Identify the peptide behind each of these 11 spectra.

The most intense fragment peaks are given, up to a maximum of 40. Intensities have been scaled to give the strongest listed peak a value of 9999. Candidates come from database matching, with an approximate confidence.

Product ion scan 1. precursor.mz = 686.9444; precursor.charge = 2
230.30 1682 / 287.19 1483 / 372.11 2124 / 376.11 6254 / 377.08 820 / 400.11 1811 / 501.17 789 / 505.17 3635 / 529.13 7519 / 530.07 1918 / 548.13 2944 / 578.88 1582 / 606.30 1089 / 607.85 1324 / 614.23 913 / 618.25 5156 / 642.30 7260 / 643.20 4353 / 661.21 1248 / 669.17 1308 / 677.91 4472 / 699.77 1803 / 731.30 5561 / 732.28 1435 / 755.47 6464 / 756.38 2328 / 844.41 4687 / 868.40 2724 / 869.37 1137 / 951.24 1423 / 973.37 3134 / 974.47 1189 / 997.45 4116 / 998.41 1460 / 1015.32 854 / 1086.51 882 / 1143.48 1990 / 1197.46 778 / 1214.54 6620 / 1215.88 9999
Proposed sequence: (tmt)-GIEILLEK(tmt)
Reliability: confident
Modifications: a TMT 6/10/11-plex tag on the N-terminus and a TMT 6/10/11-plex tag on K8; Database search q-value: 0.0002; Measured neutral mass: 1371.874 Da; Order not shown by the fragments: none
Matched peaks:
* 287.19 = b1+
* 372.11 = a2+
* 376.11 = y1+
* 377.08 = y1+ iso1
* 400.11 = b2+
* 501.17 = a3+
* 505.17 = y2+
* 529.13 = b3+
* 530.07 = b3+ iso1
* 614.23 = a4+
* 618.25 = y3+
* 642.30 = b4+
* 677.91 = parent-H2O++
* 731.30 = y4+
* 732.28 = y4+ iso1
* 755.47 = b5+
* 756.38 = b5+ iso1
* 844.41 = y5+
* 868.40 = b6+
* 869.37 = b6+ iso1
* 973.37 = y6+
* 974.47 = y6+ iso1
* 997.45 = b7+
* 998.41 = b7+ iso1
* 1086.51 = y7+

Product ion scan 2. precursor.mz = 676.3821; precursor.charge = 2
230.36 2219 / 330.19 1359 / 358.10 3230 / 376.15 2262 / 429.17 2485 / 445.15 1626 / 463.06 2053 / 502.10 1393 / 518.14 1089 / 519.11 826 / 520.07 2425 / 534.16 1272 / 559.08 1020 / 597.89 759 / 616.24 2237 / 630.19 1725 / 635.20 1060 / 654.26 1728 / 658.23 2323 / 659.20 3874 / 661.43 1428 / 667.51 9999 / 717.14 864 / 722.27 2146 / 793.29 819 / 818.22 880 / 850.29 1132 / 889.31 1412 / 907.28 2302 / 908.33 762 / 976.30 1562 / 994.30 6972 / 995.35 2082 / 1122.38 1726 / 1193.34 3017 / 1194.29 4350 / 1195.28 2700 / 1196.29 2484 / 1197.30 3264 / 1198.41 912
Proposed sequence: (tmt)-QSGGASTASK(tmt)
Reliability: confident
Modifications: a TMT 6/10/11-plex tag on the N-terminus and a TMT 6/10/11-plex tag on K10; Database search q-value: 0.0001; Measured neutral mass: 1350.750 Da; Order not shown by the fragments: none
Matched peaks:
* 330.19 = a1+
* 358.10 = b1+
* 376.15 = y1+
* 445.15 = b2+
* 463.06 = y2+
* 502.10 = b3+
* 534.16 = y3+
* 559.08 = b4+
* 630.19 = b5+
* 635.20 = y4+
* 667.51 = parent-H2O++
* 717.14 = b6+
* 722.27 = y5+
* 793.29 = y6+
* 818.22 = b7+
* 850.29 = y7+
* 889.31 = b8+
* 907.28 = y8+
* 908.33 = y8+ iso1
* 976.30 = b9+
* 994.30 = y9+
* 995.35 = y9+ iso1

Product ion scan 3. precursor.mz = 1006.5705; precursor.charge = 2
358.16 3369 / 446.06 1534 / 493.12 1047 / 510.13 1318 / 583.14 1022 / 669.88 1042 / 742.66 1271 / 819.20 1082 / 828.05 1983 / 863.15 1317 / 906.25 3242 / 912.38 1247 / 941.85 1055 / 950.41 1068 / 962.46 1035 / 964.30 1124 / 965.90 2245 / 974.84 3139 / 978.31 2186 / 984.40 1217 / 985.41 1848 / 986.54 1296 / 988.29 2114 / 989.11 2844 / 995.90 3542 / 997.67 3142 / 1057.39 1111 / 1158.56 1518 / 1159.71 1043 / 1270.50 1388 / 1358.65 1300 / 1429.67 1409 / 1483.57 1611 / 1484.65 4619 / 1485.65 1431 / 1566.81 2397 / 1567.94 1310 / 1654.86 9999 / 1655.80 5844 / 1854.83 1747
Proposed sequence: (tmt)-QPGAASLTAAQLLDTLGR
Reliability: fairly confident
Modifications: a TMT 6/10/11-plex tag on the N-terminus; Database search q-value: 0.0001; Measured neutral mass: 2011.126 Da; Order not shown by the fragments: P2-A4, S6-L7, A10-D14, T15-R18
Matched peaks:
* 358.16 = b1+
* 446.06 = y4+
* 583.14 = b4+
* 828.05 = y17++
* 986.54 = y9+
* 997.67 = parent-H2O++
* 1057.39 = y10+
* 1158.56 = y11+
* 1159.71 = y11+ iso1
* 1358.65 = y13+
* 1429.67 = y14+
* 1566.81 = b14+
* 1567.94 = b14+ iso1
* 1654.86 = y17+
* 1655.80 = y17+ iso1

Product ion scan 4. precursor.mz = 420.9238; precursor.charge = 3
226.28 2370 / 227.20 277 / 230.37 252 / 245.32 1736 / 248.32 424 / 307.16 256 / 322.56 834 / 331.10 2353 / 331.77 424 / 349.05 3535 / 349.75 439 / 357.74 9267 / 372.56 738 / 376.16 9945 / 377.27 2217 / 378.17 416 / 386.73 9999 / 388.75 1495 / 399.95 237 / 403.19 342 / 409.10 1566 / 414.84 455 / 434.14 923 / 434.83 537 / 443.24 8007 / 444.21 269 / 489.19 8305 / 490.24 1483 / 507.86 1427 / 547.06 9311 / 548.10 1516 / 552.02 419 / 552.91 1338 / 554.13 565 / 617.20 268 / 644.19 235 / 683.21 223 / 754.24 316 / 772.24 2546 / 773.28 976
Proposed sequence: (tmt)-TSEPQLK(tmt)
Reliability: fairly confident
Modifications: a TMT 6/10/11-plex tag on the N-terminus and a TMT 6/10/11-plex tag on K7; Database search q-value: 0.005; Measured neutral mass: 1259.750 Da; Order not shown by the fragments: S2-E3
Matched peaks:
* 245.32 = y2++
* 322.56 = b4++
* 331.10 = b1+
* 357.74 = y4++
* 376.16 = y1+
* 377.27 = y1+ iso1
* 386.73 = b5++
* 434.14 = b6-H2O++
* 443.24 = b6++
* 489.19 = y2+
* 490.24 = y2+ iso1
* 547.06 = b3+
* 548.10 = b3+ iso1
* 617.20 = y3+
* 644.19 = b4+
* 754.24 = b5-H2O+
* 772.24 = b5+
* 773.28 = b5+ iso1

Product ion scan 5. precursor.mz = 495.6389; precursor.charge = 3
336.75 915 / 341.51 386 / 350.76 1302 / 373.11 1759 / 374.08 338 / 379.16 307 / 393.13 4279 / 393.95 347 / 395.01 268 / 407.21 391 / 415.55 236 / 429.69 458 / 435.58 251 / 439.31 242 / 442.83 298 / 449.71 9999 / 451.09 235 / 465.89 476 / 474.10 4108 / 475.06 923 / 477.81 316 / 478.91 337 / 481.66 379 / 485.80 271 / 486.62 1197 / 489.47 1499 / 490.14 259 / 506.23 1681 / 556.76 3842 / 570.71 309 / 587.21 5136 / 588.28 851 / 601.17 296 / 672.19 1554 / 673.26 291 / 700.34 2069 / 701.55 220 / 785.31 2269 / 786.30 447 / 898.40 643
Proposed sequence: (tmt)-SQVGAIIITPTR
Reliability: confident
Modifications: a TMT 6/10/11-plex tag on the N-terminus; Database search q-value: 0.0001; Measured neutral mass: 1483.895 Da; Order not shown by the fragments: S1-G4, P10-R12
Matched peaks:
* 336.75 = b5++
* 350.76 = y6++
* 373.11 = y3+
* 374.08 = y3+ iso1
* 393.13 = b6++
* 407.21 = y7++
* 442.83 = y8++
* 449.71 = b7++
* 474.10 = y4+
* 475.06 = y4+ iso1
* 489.47 = parent-H2O+++
* 506.23 = b8++
* 556.76 = b9++
* 587.21 = y5+
* 588.28 = y5+ iso1
* 601.17 = b4+
* 672.19 = b5+
* 673.26 = b5+ iso1
* 700.34 = y6+
* 785.31 = b6+
* 786.30 = b6+ iso1
* 898.40 = b7+

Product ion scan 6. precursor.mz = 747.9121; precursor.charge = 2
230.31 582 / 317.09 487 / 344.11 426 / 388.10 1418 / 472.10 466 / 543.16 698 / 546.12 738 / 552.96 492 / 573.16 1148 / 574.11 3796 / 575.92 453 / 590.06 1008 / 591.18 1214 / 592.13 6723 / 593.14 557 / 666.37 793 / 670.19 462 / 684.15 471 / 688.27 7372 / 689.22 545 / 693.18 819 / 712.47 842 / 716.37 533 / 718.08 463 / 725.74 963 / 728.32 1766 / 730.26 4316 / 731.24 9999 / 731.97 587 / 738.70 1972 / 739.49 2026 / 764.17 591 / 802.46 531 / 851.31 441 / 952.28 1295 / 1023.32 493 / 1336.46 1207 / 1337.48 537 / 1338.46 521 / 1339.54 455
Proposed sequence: (tmt)-NQATSATSEK(tmt)
Reliability: confident
Modifications: a TMT 6/10/11-plex tag on the N-terminus and a TMT 6/10/11-plex tag on K10; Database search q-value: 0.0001; Measured neutral mass: 1493.810 Da; Order not shown by the fragments: S8-K10
Matched peaks:
* 344.11 = b1+
* 472.10 = b2+
* 543.16 = b3+
* 574.11 = y3-H2O+
* 592.13 = y3+
* 593.14 = y3+ iso1
* 693.18 = y4+
* 731.24 = b5+
* 738.70 = parent-H2O++
* 739.49 = parent-NH3++
* 764.17 = y5+
* 851.31 = y6+
* 952.28 = y7+
* 1023.32 = y8+

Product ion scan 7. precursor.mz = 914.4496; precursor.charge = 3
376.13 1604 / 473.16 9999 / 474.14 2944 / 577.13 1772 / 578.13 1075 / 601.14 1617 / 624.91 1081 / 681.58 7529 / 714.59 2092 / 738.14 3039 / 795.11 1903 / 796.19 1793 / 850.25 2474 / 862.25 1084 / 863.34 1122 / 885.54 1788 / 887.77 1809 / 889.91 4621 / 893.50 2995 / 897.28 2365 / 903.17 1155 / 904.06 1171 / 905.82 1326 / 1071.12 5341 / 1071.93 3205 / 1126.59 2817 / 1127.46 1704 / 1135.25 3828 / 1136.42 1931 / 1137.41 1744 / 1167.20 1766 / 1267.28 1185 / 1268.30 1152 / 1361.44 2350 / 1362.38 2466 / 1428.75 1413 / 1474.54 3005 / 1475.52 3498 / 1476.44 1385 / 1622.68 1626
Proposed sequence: (tmt)-FAEPDSEENIIFEENM(ox)QPK(tmt)
Reliability: fairly confident
Modifications: a TMT 6/10/11-plex tag on the N-terminus, oxidation on M16 and a TMT 6/10/11-plex tag on K19; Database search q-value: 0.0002; Measured neutral mass: 2740.327 Da; Order not shown by the fragments: F1-E3, P4-N9, F12-E14, N15-M16
Matched peaks:
* 376.13 = y1+
* 473.16 = y2+
* 474.14 = y2+ iso1
* 577.13 = b3+
* 601.14 = y3+
* 624.91 = b9++
* 681.58 = b10++
* 738.14 = b11++
* 862.25 = y5+
* 1071.12 = b16++
* 1135.25 = b17++
* 1267.28 = y8+
* 1268.30 = y8+ iso1
* 1361.44 = b10+
* 1474.54 = b11+

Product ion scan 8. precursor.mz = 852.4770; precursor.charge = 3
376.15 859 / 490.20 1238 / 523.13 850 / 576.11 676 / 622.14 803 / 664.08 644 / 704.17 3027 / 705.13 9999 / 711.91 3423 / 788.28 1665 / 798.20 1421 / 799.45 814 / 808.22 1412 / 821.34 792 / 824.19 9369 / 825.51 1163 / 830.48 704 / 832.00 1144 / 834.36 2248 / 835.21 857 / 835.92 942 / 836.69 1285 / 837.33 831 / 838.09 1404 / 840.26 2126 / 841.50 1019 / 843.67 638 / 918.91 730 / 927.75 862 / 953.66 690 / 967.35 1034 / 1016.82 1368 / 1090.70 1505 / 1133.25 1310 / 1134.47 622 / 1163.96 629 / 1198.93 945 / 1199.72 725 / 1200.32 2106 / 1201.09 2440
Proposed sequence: (tmt)-GETTTEAVDAATAEK(tmt)VFK(tmt)
Reliability: fairly confident
Modifications: a TMT 6/10/11-plex tag on the N-terminus, a TMT 6/10/11-plex tag on K15 and a TMT 6/10/11-plex tag on K18; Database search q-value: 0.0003; Measured neutral mass: 2554.409 Da; Order not shown by the fragments: G1-T5, E6-D9, A10-K15
Matched peaks:
* 376.15 = y1+
* 523.13 = y2+
* 711.91 = y9++
* 830.48 = b6-H2O+
* 918.91 = y13++
* 967.35 = b15++
* 1090.70 = b17++ or y5-H2O+

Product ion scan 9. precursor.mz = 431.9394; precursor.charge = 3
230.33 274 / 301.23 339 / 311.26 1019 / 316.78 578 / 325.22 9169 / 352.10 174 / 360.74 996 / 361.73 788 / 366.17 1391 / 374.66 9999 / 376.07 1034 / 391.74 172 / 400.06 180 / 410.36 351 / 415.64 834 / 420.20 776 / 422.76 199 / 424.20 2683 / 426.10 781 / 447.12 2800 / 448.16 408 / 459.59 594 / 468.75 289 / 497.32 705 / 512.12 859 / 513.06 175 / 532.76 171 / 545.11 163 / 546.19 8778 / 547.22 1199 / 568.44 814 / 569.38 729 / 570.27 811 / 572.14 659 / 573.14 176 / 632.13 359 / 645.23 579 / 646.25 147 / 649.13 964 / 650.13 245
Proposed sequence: (tmt)-AFVNTRK(tmt)
Reliability: confident
Modifications: a TMT 6/10/11-plex tag on the N-terminus and a TMT 6/10/11-plex tag on K7; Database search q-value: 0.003; Measured neutral mass: 1292.796 Da; Order not shown by the fragments: N4-R6
Matched peaks:
* 301.23 = b1+
* 374.66 = y4++
* 376.07 = y1+
* 420.20 = a2+
* 424.20 = y5++
* 459.59 = b6++
* 497.32 = y6++

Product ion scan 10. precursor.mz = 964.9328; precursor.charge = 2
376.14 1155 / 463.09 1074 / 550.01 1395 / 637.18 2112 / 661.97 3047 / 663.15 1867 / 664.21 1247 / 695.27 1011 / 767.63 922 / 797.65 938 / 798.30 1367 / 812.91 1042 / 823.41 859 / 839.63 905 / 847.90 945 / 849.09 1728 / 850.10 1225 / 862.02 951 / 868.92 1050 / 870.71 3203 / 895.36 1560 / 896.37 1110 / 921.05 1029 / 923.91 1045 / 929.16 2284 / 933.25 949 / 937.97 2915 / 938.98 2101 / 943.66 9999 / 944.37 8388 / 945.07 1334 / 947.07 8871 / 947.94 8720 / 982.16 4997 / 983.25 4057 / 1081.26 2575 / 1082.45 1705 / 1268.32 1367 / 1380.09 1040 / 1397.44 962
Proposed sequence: (ac)-M(ox)QTNEGEVSEESSSK(tmt)
Reliability: confident
Modifications: acetylation on the N-terminus, oxidation on M1 and a TMT 6/10/11-plex tag on K15; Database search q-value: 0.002; Measured neutral mass: 1927.851 Da; Order not shown by the fragments: Q2-E5, G6-E7
Matched peaks:
* 376.14 = y1+
* 463.09 = y2+
* 550.01 = y3+
* 637.18 = y4+
* 661.97 = b5+
* 847.90 = b7+
* 870.71 = y14++
* 895.36 = y6+
* 896.37 = y6+ iso1
* 929.16 = b8-H2O+
* 947.07 = b8+
* 982.16 = y7+
* 1081.26 = y8+
* 1082.45 = y8+ iso1

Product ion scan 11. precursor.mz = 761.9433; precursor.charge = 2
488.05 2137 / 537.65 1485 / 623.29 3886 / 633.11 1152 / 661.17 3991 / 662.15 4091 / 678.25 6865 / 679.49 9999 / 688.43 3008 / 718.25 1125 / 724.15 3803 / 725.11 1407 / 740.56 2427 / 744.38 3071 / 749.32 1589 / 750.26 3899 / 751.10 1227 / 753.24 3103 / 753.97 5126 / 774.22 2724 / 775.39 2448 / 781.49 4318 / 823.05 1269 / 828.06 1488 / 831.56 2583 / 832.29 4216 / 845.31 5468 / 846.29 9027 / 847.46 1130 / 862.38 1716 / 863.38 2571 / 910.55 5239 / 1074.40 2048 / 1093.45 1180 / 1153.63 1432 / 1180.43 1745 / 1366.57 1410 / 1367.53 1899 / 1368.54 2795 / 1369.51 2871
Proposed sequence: (tmt)-NSTELAPPLPVR
Reliability: fairly confident
Modifications: a TMT 6/10/11-plex tag on the N-terminus; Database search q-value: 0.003; Measured neutral mass: 1521.872 Da; Order not shown by the fragments: N1-E4, P7-R12
Matched peaks:
* 633.11 = a4+
* 661.17 = b4+
* 678.25 = y6+
* 749.32 = y7+
* 774.22 = b5+
* 845.31 = b6+
* 862.38 = y8+
* 1074.40 = y10-H2O+

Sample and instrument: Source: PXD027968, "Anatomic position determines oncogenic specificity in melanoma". Species sampled: Homo sapiens. Sample details: strain: WM3918; material: melanoma cells; genotype: CRKL overexpression; extract: anti-V5 immunoprecipitation; multiplexed groups: V5-tagged CRKL bait (6 replicates) and untagged CRKL control (5 replicates). The proteins had been digested by trypsin. Mass spectrometer Orbitrap Fusion Lumos, fragmentation CID. The fragment scans are low resolution (about ±0.5 m/z).